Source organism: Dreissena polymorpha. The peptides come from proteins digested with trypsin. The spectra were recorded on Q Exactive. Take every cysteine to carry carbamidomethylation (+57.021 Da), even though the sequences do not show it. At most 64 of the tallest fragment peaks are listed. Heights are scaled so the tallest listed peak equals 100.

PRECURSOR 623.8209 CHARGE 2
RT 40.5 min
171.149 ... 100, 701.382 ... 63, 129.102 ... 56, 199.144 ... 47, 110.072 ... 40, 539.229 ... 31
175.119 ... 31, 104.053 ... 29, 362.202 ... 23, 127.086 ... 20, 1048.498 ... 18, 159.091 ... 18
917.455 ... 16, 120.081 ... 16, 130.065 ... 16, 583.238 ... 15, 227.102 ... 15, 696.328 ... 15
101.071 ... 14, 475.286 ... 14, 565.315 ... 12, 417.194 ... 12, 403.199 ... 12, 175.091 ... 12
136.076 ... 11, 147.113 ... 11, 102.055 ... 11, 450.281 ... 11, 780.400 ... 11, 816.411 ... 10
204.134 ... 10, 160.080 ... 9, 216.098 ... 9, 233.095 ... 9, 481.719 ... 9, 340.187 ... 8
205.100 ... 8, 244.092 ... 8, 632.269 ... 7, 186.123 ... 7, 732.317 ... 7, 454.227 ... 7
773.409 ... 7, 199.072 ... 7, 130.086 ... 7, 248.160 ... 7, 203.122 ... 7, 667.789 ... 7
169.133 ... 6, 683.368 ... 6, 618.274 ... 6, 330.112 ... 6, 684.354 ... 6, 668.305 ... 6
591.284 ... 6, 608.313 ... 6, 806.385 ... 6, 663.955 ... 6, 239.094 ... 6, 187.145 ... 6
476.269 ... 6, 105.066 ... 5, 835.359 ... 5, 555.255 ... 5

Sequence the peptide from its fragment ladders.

The precursor at m/z 623.8209, charge 2+, has a neutral mass of 1245.627 Da.

Beginning at water plus a proton (19.018), read the y ions from the C-terminus:
y1 147.113: +128.095 = K
y2 248.160: +101.047 = T
y3 362.202: +114.042 = N
y4 475.286: +113.084 = L/I
y6 701.382: +226.096 = a gap consistent with E + P
y7 816.411: +115.029 = D
y8 917.455: +101.044 = T
y9 1048.498: +131.043 = M
Spacing between the final y ion and MH+: 198.14 = maybe V + V

Reading, N- to C-terminus: {198.14}MTD{226.096}LNTK (unresolved stretches are given as masses). I and L are not distinguished.

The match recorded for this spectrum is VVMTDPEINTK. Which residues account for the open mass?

Gap 198.14 -> VV (198.137)
Gap 226.096 -> PE (226.095)
Whole peptide: calculated 1245.627 Da, measured 1245.627.

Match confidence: 0.99
Peak assignments: immonium E 102.055, immonium M 104.053, y1-H2O 129.102, y1-NH3 130.086, y1 147.113, a2 171.149, b2 199.144, y2 248.160, int(PEI) 340.187, y3 362.202, int(PEIN) 454.227, y4 475.286, y6-H2O 683.368, y6-NH3 684.354, y6 701.382, y7 816.411, y8 917.455, y9 1048.498